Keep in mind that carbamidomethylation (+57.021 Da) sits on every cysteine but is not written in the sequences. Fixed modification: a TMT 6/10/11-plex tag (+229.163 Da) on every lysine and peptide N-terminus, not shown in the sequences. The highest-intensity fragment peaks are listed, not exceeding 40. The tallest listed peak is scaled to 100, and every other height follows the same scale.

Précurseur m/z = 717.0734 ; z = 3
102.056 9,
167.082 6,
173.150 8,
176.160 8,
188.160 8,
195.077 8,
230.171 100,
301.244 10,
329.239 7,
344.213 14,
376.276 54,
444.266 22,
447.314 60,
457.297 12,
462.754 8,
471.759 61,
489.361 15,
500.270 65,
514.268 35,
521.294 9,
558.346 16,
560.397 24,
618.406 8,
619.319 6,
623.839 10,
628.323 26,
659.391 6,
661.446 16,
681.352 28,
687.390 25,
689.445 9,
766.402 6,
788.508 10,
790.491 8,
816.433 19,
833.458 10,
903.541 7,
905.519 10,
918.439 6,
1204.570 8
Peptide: VDSNKEDDVAELK [confident, 99%]
Chemical formula: C84[13C]12H160N19[15N]3O32; Theoretical neutral mass: 2148.1883 Da; Bonds covered: 8 of 12
Peaks accounted for: {"102.06": "imm. E", "230.17": "tag ion", "301.24": "a1", "329.24": "b1", "376.28": "y1", "444.27": "b2", "489.36": "y2", "618.41": "y3", "623.84": "b7^2", "681.35": "b8^2", "689.45": "y4", "766.40": "b10^2", "788.51": "y5", "903.54": "y6"}

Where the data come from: Organism: Mus musculus. Experimental condition: material: skeletal muscle. Proteolytic enzyme: trypsin. Mass spectrometer: Q Exactive HF.